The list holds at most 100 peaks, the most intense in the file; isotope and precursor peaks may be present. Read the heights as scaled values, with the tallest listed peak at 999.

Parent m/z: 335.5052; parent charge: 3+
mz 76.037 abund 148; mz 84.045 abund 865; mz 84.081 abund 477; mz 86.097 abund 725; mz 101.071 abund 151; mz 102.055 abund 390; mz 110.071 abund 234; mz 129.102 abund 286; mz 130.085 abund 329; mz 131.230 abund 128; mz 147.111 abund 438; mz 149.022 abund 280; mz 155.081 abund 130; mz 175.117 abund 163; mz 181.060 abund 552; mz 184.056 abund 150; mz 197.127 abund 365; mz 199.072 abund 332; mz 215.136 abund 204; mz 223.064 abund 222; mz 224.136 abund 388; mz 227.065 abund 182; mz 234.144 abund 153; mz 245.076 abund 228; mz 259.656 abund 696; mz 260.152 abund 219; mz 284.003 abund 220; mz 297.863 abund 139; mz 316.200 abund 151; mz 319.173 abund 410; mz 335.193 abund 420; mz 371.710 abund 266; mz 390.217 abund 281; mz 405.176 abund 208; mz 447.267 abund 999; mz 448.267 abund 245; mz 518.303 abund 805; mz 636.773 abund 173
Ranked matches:
#1 EDELAGSRK - 99%
Modifications: none; Calculated monoisotopic mass: 1003.4934 Da; Error: +0.3 ppm; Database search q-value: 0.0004; Protein match: ATP synthase subunit b (atpF, Q04HT5); Protein positions: 67-75; Measured neutral mass: 1003.494 Da
Annotation: imm E-18 84.05, imm K-17 84.08, imm L/I 86.10, a1 102.06, y1-18 129.10, y1-17 130.09, y1 147.11, y4-18(2+) 215.14, y4(2+) 224.14, b2-18 227.07, b2 245.08, y5(2+) 259.66, y6(2+) 316.20, y7-18(2+) 371.71, y4 447.27, y4 M+1 448.27, y5 518.30

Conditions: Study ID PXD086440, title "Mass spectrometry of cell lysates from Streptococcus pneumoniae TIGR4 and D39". The study's record names Streptococcus pneumoniae TIGR4 and Streptococcus pneumoniae D39. Enzymatic digestion was performed using trypsin. Instrument: Q Exactive HF (fragmentation by HCD).